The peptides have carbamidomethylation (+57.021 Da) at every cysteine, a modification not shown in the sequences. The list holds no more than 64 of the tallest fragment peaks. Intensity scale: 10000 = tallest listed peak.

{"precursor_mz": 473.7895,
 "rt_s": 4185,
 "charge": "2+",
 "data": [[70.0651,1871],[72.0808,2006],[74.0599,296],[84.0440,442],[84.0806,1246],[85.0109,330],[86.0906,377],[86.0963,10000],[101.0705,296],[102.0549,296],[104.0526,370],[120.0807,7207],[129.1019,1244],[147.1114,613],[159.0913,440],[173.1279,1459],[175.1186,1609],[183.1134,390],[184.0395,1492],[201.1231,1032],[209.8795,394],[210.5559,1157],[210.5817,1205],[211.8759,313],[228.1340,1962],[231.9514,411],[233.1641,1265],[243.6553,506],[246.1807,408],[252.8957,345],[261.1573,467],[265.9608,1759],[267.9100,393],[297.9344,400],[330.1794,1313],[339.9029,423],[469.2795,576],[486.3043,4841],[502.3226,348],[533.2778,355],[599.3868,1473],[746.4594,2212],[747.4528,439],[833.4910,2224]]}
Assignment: ISFLPLTR - 0.99
Matched intensity: 67%
Bond coverage: 5 of 7
Source protein: Kinase suppressor of Ras 1 (KSR1, Q8IVT5)
Protein's organism: Homo sapiens
Annotation:
- immonium P, 70.0651
- immonium T, 74.0599
- immonium L/I, 86.0963
- immonium F, 120.0807
- a2, 173.1279
- y1, 175.1186
- b2-18, 183.1134
- b2, 201.1231
- int(FL-28), 233.1641
- y4^2, 243.6553
- int(FL), 261.1573
- b3-18, 330.1794
- y4-17, 469.2795
- y4, 486.3043
- y5, 599.3868
- y6, 746.4594
- y7, 833.4910

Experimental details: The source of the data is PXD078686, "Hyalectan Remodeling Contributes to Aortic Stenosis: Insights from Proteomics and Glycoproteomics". The sample is from Homo sapiens. Conditions of this sample: material: aortic valve leaflet; extract: 4 M guanidine hydrochloride extract (core matrisome), deglycosylated. enzyme=trypsin. These are HCD spectra acquired on Q Exactive HF.